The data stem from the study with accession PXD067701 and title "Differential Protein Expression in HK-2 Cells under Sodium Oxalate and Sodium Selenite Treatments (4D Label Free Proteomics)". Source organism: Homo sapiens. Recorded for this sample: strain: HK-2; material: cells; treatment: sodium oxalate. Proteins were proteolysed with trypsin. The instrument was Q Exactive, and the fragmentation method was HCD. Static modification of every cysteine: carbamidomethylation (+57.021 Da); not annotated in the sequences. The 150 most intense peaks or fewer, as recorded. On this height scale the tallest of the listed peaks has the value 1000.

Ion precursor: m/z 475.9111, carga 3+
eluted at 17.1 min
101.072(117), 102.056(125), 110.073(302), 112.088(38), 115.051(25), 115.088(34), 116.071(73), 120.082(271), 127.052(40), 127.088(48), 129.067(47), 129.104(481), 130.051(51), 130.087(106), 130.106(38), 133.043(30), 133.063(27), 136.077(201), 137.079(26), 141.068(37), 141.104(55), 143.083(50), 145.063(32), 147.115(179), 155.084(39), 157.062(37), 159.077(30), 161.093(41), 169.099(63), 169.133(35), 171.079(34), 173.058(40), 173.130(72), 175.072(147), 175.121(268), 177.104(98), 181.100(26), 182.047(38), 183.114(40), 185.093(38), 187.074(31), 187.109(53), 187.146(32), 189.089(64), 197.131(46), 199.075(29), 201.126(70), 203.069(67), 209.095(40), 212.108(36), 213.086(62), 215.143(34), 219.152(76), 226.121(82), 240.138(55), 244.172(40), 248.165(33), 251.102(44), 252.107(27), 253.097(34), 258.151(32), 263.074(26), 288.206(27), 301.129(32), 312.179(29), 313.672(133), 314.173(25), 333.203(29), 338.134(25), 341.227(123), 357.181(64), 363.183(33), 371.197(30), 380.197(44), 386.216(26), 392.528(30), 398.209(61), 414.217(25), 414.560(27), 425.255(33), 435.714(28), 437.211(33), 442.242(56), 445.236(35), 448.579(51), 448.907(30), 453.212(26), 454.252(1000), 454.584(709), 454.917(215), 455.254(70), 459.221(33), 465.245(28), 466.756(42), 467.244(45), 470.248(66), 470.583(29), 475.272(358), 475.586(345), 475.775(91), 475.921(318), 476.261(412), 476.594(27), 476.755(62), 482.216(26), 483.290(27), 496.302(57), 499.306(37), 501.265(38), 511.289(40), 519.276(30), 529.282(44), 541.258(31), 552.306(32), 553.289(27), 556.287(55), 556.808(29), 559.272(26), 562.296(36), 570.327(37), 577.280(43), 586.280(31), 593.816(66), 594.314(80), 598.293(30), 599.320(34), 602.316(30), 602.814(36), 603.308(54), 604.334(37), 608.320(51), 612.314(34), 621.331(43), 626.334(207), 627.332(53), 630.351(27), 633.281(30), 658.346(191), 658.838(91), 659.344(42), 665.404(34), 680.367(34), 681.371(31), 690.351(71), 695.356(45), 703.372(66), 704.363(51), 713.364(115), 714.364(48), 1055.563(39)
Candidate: DSPAGTALSPSGHTK, probability 0.99
Modified residues: none
Monoisotopic mass: 1424.6896 Da
Mass error: +15.3 ppm
Matched intensity: 22%
Bonds covered: 8 of 14
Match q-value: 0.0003
Source protein: Pyrroline-5-carboxylate reductase 1, mitochondrial (PYCR1, P32322)
Species: Homo sapiens
Observed mass: 1424.711 Da
Explained peaks: 147.115 = y1, 248.165 = y2, 442.242 = y4, 529.282 = y5, 626.334 = y6, 313.672 = y6(2+), 713.364 = y7, 357.181 = y7(2+), 1055.563 = y11, 612.314 = y13(2+), 203.069 = b2, 129.104 = y1-H2O, 130.087 = y1-NH3, 116.071 = y2-NH3(2+), 608.320 = y6-H2O, 695.356 = y7-H2O, 519.276 = y11-H2O(2+), 603.308 = y13-H2O(2+), 175.072 = a2, 226.121 = internal-PAG, 398.209 = internal-PAGTA, 110.073 = imm. H, 130.106 = y1-H2O 13C, 314.173 = y6(2+) 13C, 627.332 = y6 13C, 714.364 = y7 13C